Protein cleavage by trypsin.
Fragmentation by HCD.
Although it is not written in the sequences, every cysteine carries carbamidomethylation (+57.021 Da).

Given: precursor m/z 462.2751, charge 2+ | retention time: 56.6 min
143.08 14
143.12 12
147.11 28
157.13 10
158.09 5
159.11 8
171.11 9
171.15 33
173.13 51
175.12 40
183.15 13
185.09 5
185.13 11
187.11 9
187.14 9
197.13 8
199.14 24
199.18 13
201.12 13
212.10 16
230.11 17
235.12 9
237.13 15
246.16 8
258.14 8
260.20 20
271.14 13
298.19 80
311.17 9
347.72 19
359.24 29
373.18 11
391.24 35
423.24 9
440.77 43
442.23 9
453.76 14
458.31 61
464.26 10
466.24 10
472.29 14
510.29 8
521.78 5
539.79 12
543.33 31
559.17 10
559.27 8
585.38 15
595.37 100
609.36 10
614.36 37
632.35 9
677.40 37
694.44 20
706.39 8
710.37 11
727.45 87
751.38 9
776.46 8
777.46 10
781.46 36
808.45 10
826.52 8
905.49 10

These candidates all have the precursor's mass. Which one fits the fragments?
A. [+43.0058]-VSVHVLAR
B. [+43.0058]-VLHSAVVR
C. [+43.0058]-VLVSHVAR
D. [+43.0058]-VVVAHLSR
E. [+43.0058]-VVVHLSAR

[+43.0058]-VSVHVLAR, labeled A.

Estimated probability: 0.99
Annotation: y1 (175.12) | y2 (246.16) | y3 (359.24) | y4 (458.31) | y5 (595.37) | y5++ (298.19) | y6 (694.44) | y6++ (347.72) | y7 (781.46) | y7++ (391.24) | b1 (143.08) | b2 (230.11) | b4 (466.24) | y1-NH3 (158.09) | b2-H2O (212.10) | b3-H2O (311.17) | precursor-NH3++ (453.76) | LA-CO internal (157.13) | SV-CO internal (159.11) | LA internal (185.13) | SV internal (187.11) | VH internal (237.13) | SVHV internal (423.24)